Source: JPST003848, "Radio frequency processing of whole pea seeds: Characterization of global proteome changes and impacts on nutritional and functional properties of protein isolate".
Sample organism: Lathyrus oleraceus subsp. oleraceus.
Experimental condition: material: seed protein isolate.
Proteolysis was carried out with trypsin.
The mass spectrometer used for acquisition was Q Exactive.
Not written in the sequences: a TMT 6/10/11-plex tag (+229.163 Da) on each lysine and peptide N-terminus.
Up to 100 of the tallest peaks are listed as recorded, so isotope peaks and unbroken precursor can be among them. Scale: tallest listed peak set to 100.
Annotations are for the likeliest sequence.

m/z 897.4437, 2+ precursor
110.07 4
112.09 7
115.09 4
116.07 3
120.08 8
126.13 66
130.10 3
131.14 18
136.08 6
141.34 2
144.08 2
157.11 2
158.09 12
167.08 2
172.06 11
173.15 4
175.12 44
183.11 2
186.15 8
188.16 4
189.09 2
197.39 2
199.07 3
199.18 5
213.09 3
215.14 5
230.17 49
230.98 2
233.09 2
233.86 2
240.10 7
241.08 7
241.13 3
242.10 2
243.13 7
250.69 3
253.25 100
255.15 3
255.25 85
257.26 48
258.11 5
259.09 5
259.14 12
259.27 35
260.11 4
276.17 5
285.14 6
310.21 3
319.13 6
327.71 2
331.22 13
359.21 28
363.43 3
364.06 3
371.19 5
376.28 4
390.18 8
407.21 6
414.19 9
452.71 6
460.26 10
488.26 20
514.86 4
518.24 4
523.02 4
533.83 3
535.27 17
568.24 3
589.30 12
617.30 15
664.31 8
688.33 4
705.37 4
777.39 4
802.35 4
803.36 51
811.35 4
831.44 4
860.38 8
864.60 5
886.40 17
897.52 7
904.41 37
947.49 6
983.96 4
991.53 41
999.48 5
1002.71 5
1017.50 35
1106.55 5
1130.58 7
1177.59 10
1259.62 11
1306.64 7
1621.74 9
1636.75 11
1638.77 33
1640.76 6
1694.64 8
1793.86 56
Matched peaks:
- 112.09: imm(R-NH3)
- 126.13: reporter
- 131.14: reporter
- 157.11: y1-H2O
- 158.09: y1-NH3
- 175.12: y1
- 230.17: intact tag
- 259.14: y2-NH3
- 276.17: y2
- 331.22: a1
- 359.21: b1
- 371.19: int(IEQ)
- 390.18: y3-NH3
- 407.21: y3
- 460.26: a2
- 488.26: b2
- 518.24: y4-NH3
- 535.27: y4
- 589.30: y10(2+)
- 617.30: b3
- 664.31: y5
- 688.33: b4
- 777.39: y6
- 803.36: b5
- 886.40: b6-H2O
- 904.41: b6
- 991.53: y8
- 999.48: b7-H2O
- 1017.50: b7
- 1106.55: y9
- 1130.58: b8
- 1177.59: y10
- 1259.62: b9
- 1306.64: y11
Suggested sequence: EEEADTLIEQMTR 99%
Elemental formula: C71[13C]4H125N18[15N]O29S
Explained intensity: 48%
Source protein: 26S proteasome non-ATPase regulatory subunit 1 homolog (KIW84_070205, A0A9D4ZTB4)
Location: 575-587
Organism: Pisum sativum
Neutral mass: 1792.873 Da